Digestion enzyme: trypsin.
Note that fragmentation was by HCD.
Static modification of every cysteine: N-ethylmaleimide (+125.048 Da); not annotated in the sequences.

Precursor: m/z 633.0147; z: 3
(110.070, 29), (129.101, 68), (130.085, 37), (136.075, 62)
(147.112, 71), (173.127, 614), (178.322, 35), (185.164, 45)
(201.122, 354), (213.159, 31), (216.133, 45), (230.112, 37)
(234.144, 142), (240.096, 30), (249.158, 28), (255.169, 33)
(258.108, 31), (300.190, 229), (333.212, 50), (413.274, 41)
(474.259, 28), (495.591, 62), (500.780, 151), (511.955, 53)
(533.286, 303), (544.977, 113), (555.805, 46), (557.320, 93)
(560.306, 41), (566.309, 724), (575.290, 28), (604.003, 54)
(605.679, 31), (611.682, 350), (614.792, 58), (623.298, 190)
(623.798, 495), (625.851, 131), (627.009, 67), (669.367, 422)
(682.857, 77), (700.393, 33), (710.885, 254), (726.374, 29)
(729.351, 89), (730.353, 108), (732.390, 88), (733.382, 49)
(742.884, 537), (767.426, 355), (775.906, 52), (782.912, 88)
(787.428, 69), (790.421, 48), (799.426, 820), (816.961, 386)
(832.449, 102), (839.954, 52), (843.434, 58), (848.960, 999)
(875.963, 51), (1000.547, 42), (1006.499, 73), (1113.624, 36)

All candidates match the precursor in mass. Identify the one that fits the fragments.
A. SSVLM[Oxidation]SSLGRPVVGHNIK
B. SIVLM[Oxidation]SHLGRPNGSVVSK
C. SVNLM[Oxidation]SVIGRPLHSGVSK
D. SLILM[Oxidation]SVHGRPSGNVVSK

The answer is B.

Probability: 99%
Annotation: 848.960 [y16^2+], 799.426 [y15^2+], 566.309 [y16^3+], 173.127 [a2], 742.884 [y14^2+], 669.367 [y13^2+], 816.961 [y16-CH4SO^2+], 767.426 [y15-CH4SO^2+], 201.122 [b2], 611.682 [prec-CH4SO^3+], 533.286 [y15^3+], 710.885 [y14-CH4SO^2+], 300.190 [b3], 500.780 [y10^2+], 234.144 [y2], 625.851 [y12^2+], 832.449 [b16^2+], 557.320 [y11^2+], 782.912 [b15^2+], 147.112 [y1], 787.428 [y8], 129.101 [y1-H2O], 627.009 [prec-H2O^3+], 604.003 [y17^3+], 839.954 [y16-H2O^2+], 875.963 [b17^2+], 333.212 [y3], 733.382 [b14^2+], 790.421 [y15-H2O^2+], 555.805 [b10^2+], 216.133 [y2-H2O], 185.164 [int IV-CO], 1000.547 [y10], 413.274 [b4], 560.306 [b5], 130.085 [y1-NH3], 1113.624 [y11], 213.159 [int IV], 110.070 [imm H]